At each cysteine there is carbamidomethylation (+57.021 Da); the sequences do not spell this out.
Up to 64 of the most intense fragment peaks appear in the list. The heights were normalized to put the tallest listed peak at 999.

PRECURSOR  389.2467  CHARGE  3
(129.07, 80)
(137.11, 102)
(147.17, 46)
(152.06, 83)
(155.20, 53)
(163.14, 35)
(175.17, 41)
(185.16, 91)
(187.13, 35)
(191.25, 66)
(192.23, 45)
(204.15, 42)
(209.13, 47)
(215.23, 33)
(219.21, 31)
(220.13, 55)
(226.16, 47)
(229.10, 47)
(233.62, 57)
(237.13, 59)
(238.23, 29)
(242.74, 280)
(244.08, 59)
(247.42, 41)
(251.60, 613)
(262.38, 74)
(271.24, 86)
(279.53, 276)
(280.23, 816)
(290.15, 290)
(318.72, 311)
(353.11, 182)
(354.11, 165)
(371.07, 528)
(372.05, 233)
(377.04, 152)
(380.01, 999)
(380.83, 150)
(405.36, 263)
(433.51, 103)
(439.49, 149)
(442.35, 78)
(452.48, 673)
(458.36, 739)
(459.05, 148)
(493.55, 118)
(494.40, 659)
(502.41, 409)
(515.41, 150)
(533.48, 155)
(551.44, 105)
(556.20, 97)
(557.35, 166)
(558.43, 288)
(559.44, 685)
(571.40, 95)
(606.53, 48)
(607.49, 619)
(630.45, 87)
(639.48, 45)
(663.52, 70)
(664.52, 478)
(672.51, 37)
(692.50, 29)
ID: IR(+10.01)DVIGPGGK(+8.01)K(+8.01)
Certainty: 0.98
Mods: a heavy SILAC label on R2, a heavy SILAC label on K10 and a heavy SILAC label on K11 | Chemical formula: C32[13C]18H90N8[15N]8O14 | Calculated mass: 1164.7189 Da | Error: -0.5 ppm | Explained intensity: 36% | Bond coverage: 5 of 10 | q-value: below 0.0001 | From protein: Polyribonucleotide nucleotidyltransferase (pnp, A6QGH3) | Residues: 569-579 | Protein's organism: Staphylococcus aureus | Precursor neutral mass: 1164.718 Da | Stretches of unproven order: I1-V4, G8-K10
Explained peaks: [(280.23, "b_2 or y_6^2"), (559.44, "y_6"), (494.40, "b_4"), (607.49, "b_5"), (251.60, "y_5^2"), (664.52, "b_6"), (502.41, "y_5"), (405.36, "y_4"), (155.20, "y_1"), (672.51, "y_7")]

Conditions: Species sampled: Staphylococcus aureus subsp. aureus str. Newman. Enzyme: trypsin. Expect fragment mass errors of up to 0.5 m/z.